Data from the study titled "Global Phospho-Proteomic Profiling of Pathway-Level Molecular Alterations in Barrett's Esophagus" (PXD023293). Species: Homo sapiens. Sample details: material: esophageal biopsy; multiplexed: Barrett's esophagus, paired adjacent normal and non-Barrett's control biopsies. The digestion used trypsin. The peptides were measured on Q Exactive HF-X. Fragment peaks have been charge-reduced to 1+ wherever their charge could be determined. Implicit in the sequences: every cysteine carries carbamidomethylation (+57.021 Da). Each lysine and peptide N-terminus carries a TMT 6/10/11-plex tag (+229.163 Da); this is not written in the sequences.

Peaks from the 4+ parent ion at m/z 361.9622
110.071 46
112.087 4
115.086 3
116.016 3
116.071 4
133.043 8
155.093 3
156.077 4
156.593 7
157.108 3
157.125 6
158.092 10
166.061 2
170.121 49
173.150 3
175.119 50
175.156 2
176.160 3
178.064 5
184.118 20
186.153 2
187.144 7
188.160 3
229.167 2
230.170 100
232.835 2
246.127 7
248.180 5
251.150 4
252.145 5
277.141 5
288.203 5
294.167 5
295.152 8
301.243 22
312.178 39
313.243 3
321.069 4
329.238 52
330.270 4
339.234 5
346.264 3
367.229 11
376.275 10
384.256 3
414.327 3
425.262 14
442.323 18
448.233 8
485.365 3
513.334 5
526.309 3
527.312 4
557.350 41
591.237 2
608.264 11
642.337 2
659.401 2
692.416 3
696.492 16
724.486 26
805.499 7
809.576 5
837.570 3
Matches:
1) HKLCCLR [99%]
PTMs: only the fixed ones | Monoisotopic mass: 1443.8208 Da | Matched intensity: 46% | Species: Homo sapiens | Observed mass: 1443.820 Da | Order not fixed by the main ion series: none
Matched peaks:
ion	m/z
Imm-H	110.071
Imm-R-NH3	112.087
Imm-C(cam)	133.043
y1-H2O	157.108
y1-NH3	158.092
y1	175.119
b1(2+)	184.118
whole tag	230.170
y2	288.203
a1	339.234
b1	367.229
y3	448.233
y4-NH3	591.237
y4	608.264
a2	696.492
b2	724.486
a3	809.576
b3	837.570